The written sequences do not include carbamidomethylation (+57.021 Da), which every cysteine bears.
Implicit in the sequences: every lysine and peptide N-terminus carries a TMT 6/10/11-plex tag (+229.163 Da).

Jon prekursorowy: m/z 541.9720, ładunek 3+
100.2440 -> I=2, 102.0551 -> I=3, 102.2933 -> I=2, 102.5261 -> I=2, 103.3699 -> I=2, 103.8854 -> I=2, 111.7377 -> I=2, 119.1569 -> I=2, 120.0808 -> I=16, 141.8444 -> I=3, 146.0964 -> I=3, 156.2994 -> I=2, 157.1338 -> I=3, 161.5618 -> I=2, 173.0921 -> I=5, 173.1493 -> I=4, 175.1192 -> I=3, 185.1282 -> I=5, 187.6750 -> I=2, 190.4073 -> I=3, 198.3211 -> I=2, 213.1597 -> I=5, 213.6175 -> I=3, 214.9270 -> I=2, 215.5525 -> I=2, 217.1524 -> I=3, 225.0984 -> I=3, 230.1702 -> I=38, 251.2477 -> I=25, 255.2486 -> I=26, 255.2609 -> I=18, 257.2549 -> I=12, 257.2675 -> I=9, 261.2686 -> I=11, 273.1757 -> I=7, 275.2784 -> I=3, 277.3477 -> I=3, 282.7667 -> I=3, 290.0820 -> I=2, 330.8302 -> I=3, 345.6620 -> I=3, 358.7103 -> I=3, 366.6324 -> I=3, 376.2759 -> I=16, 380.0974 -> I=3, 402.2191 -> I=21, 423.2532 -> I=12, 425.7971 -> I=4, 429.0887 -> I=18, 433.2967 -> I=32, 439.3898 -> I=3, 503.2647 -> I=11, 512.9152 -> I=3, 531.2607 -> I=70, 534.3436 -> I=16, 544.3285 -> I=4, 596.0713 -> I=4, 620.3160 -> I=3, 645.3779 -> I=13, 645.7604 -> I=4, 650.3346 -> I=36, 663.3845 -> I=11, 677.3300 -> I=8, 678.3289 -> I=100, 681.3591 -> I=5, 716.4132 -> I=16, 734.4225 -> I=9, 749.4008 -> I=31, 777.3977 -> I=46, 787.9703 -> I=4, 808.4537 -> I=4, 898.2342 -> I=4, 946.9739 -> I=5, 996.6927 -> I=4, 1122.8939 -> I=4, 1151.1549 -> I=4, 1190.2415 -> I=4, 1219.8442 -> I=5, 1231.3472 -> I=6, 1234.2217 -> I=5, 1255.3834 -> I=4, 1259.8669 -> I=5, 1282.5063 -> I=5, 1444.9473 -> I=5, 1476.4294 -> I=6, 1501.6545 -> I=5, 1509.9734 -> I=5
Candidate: GDEFVLAETGK
Confidence: 99%
PTMs: only the fixed ones; Calculated monoisotopic mass: 1622.8921 Da; Matched intensity: 60%; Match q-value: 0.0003; Source protein: Proliferation-associated 2G4, b (A0A3Q2CZB4); Species: Cyprinodon variegatus; Measured neutral mass: 1622.894 Da; Order taken from the database: G1-D2
Peak labels:
b4	678.33
b3	531.26
b5	777.40
cleaved tag	230.17
a4	650.33
y2	433.30
a5	749.40
b2	402.22
immonium F	120.08
y1	376.28
y3	534.34
y5-H2O	716.41
y4-H2O	645.38
y4	663.38
a3	503.26
y5	734.42
int LA	185.13
int VL	213.16
y5-H2O^2+	358.71
y2^2+	217.15
immonium E	102.06
int LA-CO	157.13

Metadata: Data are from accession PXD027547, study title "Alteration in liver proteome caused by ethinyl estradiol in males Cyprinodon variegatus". Sampled organism(s): Cyprinodon variegatus. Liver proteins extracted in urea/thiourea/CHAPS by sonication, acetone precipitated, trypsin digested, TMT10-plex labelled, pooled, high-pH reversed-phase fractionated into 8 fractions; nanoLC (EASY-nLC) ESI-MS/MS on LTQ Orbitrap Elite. Sample details: run type: fraction series; material: liver; sex: male; TMT mix: 5 ethinyl estradiol 100 ng/L pools and 5 solvent control (DMSO) pools; time: 7 days exposure. Proteins were cut into peptides with trypsin. For these measurements the instrument was LTQ Orbitrap Elite.